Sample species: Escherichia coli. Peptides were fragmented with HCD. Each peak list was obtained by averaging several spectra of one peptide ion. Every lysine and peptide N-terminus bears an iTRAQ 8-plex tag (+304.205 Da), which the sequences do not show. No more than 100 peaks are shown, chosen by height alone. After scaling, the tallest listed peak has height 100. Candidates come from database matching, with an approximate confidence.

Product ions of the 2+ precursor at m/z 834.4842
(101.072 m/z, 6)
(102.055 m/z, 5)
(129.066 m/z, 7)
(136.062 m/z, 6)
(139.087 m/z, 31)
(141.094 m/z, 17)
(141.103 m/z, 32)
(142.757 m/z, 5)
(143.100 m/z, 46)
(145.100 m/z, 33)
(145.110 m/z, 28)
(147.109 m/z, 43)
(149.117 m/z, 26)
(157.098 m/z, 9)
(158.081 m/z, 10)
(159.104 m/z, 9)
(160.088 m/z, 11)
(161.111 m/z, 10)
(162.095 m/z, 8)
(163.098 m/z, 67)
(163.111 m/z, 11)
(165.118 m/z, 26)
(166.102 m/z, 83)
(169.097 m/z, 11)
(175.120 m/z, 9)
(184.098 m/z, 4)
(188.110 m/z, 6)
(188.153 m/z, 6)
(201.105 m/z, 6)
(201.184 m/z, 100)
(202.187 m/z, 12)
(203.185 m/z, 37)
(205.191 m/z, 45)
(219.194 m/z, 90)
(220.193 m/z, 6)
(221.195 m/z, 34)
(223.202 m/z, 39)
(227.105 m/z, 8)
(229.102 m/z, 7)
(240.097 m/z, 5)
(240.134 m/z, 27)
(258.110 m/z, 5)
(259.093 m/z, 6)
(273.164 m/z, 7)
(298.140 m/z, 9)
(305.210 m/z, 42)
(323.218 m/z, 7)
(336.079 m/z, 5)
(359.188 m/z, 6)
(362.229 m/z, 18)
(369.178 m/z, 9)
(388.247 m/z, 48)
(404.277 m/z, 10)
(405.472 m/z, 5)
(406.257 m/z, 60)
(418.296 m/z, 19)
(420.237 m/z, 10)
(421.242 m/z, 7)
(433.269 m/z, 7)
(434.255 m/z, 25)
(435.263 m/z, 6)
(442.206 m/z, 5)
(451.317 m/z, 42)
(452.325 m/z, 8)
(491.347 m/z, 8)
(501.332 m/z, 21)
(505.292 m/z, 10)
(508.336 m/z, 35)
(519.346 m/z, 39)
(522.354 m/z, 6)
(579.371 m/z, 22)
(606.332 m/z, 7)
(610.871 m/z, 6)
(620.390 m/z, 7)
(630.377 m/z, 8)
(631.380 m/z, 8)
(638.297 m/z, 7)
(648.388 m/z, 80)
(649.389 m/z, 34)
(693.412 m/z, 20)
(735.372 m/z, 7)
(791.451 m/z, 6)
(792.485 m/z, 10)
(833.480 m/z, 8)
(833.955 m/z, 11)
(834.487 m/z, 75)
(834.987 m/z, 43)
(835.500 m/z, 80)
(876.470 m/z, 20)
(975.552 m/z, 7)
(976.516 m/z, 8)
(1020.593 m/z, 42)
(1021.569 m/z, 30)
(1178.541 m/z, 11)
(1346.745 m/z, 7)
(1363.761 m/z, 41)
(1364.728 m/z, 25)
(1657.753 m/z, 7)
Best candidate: TIEPMVNAGK - 0.99
Modifications: only the fixed ones | Calculated mass: 1666.9538 Da | Cleavages seen: 8 of 9 | Source protein: Methionine aminopeptidase (map, P0AE18) | Species: Escherichia coli | Stretches of unproven order: P4-M5
Explained peaks:
451.317 y1
508.336 y2
579.371 y3
693.412 y4
792.485 y5
1020.593 y7
406.257 b1
519.346 b2
648.388 b3
876.470 b5
975.552 b6
388.247 y5-NH3++
501.332 b2-H2O
630.377 b3-H2O
491.347 a2
620.390 a3
834.487 p++
442.206 internal PMVN
102.055 Imm-E
305.210 whole tag
452.325 y1 isotope
649.389 b3 isotope
834.987 p++ isotope
835.500 p++ 2nd isotope